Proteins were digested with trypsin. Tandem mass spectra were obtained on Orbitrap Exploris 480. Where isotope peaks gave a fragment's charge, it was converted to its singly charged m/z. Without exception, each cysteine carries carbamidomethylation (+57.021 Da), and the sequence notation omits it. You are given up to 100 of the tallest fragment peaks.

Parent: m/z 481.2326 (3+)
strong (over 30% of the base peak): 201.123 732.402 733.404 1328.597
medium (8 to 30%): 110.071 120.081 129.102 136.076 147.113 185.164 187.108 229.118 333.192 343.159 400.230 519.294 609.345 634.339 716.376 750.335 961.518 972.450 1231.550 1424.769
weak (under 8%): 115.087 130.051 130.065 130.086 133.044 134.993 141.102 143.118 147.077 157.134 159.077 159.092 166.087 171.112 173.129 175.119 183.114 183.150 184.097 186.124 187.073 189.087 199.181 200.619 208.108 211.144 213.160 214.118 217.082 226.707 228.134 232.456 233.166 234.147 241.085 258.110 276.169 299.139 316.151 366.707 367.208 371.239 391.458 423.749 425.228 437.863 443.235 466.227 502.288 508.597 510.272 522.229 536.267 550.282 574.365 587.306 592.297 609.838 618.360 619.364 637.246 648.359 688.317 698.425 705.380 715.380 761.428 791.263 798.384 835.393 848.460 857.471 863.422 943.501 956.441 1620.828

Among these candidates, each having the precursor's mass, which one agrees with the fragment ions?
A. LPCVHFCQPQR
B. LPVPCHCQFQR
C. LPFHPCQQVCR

The answer is A.

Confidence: 99%
Assigned peaks:
110.071 H immonium
120.081 F immonium
133.044 C(cam) immonium
175.119 y1
183.150 a2
200.619 y3^2
211.144 b2
400.230 y3
536.267 y8^2
688.317 y5
835.393 y6
972.450 y7
1231.550 y9
1328.597 y10